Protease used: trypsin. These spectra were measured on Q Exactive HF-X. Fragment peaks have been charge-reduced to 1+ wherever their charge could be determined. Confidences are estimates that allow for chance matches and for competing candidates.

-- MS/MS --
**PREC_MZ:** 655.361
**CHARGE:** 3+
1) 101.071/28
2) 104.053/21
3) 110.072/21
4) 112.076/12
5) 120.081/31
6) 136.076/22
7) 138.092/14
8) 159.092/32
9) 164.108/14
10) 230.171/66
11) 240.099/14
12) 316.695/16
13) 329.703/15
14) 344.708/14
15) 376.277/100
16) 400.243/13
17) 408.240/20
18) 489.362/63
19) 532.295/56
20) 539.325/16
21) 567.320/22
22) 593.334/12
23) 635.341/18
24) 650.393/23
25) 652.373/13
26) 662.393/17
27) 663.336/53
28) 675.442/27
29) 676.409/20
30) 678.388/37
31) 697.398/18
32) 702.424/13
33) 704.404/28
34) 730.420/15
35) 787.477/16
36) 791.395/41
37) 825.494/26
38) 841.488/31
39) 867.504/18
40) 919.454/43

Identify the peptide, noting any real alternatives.
(tmt)-TNSMQQLEQWIK(tmt) (confidence 99%)

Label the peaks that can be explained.
y1: 376.28
y2: 489.36
y3: 675.44
b3: 532.30
b4: 663.34
b5: 791.40
b6: 919.45
a4: 635.34
imm Q: 101.07
imm M: 104.05
imm W: 159.09
intact tag: 230.17